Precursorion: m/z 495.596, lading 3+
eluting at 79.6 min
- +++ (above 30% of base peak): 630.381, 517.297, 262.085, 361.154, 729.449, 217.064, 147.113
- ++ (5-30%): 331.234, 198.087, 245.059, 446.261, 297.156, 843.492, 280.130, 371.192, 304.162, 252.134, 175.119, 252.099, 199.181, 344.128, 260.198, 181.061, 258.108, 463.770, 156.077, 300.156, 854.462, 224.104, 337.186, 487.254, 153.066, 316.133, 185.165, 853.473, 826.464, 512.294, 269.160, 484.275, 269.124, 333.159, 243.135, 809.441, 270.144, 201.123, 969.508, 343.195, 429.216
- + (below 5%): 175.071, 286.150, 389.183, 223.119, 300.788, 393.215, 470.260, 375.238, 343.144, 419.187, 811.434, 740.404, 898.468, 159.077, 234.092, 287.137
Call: SSLEVASADIHSLR
Certainty: 0.90
Other possibilities: -
PTMs: none
Backbone bonds with an ion: 8 of 13
Taxon: Rattus norvegicus
Precursor neutral mass: 1483.766 Da
Stretches of unproven order: L3-V5, D9-I10, S12-L13
Peaks accounted for:
| m/z | ion |
|---|---|
| 175.119 | y1 |
| 375.238 | y3 |
| 512.294 | y4 |
| 740.404 | y6 |
| 811.434 | y7 |
| 898.468 | y8 |
| 969.508 | y9 |
| 175.071 | b2 |
| 270.144 | b3-H2O |
Further peaks fit a co-eluting peptide: M[Oxidation]NVLADALK [z=2] - y1 147.113, y2 260.198, b2 262.085, y3 331.234, b3 361.154, y4 446.261, y5 517.297, y6 630.381, y7 729.449, y8 843.492

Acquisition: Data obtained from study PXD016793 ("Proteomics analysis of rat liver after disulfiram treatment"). The sample comes from Rattus norvegicus. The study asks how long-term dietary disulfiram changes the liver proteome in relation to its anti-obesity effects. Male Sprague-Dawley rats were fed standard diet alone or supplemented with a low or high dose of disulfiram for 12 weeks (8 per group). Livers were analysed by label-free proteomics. Experimental condition: strain: Sprague-Dawley; material: liver; treatment: none (standard diet alone); dose: 0 mg/kg body weight; medium: standard diet; time: 12 weeks. The digest was prepared with trypsin. Mass spectrometer Q Exactive, fragmentation HCD.